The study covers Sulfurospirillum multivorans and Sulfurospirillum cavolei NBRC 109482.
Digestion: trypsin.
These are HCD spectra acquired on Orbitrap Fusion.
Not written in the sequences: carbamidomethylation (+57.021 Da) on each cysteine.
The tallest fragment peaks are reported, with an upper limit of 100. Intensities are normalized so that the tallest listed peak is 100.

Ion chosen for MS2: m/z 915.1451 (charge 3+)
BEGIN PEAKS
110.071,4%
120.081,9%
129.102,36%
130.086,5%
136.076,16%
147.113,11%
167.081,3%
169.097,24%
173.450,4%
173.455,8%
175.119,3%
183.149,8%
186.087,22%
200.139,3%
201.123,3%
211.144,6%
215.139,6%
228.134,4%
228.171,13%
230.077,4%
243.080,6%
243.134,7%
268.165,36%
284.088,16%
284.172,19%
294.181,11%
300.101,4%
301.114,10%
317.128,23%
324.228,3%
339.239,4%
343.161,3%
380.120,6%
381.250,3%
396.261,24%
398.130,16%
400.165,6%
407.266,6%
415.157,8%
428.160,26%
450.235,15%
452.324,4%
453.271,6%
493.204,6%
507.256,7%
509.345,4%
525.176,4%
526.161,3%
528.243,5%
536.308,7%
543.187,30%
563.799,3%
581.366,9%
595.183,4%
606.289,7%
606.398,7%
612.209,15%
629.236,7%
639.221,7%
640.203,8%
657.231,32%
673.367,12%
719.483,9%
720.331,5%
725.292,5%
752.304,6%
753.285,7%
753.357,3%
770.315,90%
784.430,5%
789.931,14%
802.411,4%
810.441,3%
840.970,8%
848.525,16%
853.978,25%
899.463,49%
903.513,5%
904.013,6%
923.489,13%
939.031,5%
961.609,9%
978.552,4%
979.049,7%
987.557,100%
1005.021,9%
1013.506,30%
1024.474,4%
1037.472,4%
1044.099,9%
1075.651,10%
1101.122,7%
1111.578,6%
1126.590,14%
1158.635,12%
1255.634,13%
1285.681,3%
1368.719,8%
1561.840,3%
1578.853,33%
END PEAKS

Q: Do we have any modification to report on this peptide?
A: Yes. What should be reported: cyclisation to pyroglutamate on the N-terminus.

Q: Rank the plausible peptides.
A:
* (pyro)-QMGQDNLPAVKPILEINPEHEIFK (confidence 99%)

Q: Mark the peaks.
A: H immonium = 110.071, F immonium = 120.081, y1-H2O = 129.102, y1-NH3 = 130.086, y1 = 147.113, internal-PA = 169.097, internal-LP-CO = 183.149, internal-GQ = 186.087, internal-NL-CO = 200.139, internal-LP = 211.144, internal-LE-CO = 215.139, internal-NL = 228.134, internal-VK = 228.171, internal-DN = 230.077, b2 = 243.080, internal-LE = 243.134, internal-PAV = 268.165, y2 = 294.181, b3 = 300.101, internal-GQD = 301.114, internal-MGQ = 317.128, internal-PIL = 324.228, internal-KPI = 339.239, internal-DNL = 343.161, internal-LPAV = 381.250, internal-PAVK = 396.261, a4 = 400.165, y3 = 407.266, internal-GQDN = 415.157, b4 = 428.160, y7(2+) = 450.235, internal-KPIL = 452.324, internal-PILE = 453.271, internal-PEHE = 493.204, y8(2+) = 507.256, b5-H2O = 525.176, b5-NH3 = 526.161, y4 = 536.308, b5 = 543.187, y9(2+) = 563.799, internal-PEHEI = 606.289, internal-PAVKPI = 606.398, a6 = 629.236, b6-H2O = 639.221, b6-NH3 = 640.203, b6 = 657.231, y5 = 673.367, b7-H2O = 752.304, b7-NH3 = 753.285, internal-PEHEIF = 753.357, b7 = 770.315, y13(2+) = 789.931, y6 = 802.411, y14(2+) = 853.978, y7 = 899.463, y15(2+) = 903.513, y15(2+) M+1 = 904.013, y16(2+) = 939.031, y17-H2O(2+) = 978.552, y17-NH3(2+) = 979.049, y17(2+) = 987.557, y8 = 1013.506, b10 = 1037.472, y18(2+) = 1044.099, y19(2+) = 1101.122, y9 = 1126.590, y20(2+) = 1158.635, y10 = 1255.634, y11 = 1368.719, y13-NH3 = 1561.840, y13 = 1578.853

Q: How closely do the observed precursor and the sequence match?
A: The m/z should be 915.1423 in theory, so the error is +3.1 ppm.

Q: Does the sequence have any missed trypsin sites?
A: Zero.